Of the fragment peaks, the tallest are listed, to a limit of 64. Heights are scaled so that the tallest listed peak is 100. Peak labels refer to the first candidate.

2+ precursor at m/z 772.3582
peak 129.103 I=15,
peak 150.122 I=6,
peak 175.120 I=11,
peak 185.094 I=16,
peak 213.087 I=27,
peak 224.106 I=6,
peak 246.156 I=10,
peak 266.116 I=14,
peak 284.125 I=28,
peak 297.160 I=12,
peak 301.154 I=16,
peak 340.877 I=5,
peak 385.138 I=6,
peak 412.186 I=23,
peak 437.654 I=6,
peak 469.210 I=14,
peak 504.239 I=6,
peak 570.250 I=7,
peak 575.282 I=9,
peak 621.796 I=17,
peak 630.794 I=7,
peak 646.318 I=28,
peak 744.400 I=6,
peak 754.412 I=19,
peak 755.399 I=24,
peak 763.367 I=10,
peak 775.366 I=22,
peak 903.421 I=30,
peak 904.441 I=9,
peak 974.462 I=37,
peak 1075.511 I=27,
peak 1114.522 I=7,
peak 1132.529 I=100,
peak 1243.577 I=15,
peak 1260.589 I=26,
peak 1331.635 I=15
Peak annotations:
mz,ion
175.120,y1
185.094,a2
213.087,b2
246.156,y2
266.116,b3-H2O
284.125,b3
301.154,internal TAQ
412.186,b4
469.210,b5
504.239,y4
570.250,b6
575.282,y5
621.796,y12-H2O^2
630.794,y12^2
646.318,y6
775.366,y7
903.421,y8
974.462,y9
1075.511,y10
1114.522,y11-H2O
1132.529,y11
1243.577,y12-NH3
1260.589,y12
1331.635,y13
Top hit: DPAQGTAQEAAEEAR
Confidence: 99%
Not ruled out: none close
Modifications: none
Theoretical neutral mass: 1542.6910 Da
Precursor mass error: +7.0 ppm
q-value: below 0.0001
Protein match: Exo-alpha-sialidase (DEACI_2063, A0A8S0Y4R9)
Protein positions: 362-376
Measured neutral mass: 1542.702 Da
Order taken from the database: D1-P2

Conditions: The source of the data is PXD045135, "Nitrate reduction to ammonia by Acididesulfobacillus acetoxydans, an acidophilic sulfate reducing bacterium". Sample organism: Acididesulfobacillus acetoxydans. Conditions of this sample: strain: DSM 29876; material: cells; medium: anoxic basal medium with glycerol and yeast extract; time: mid-exponential phase; treatment: nitrate as electron acceptor (20 mM nitrate). Proteins were subjected to digestion with trypsin. Note that the data were acquired on Orbitrap Exploris 480 with HCD fragmentation.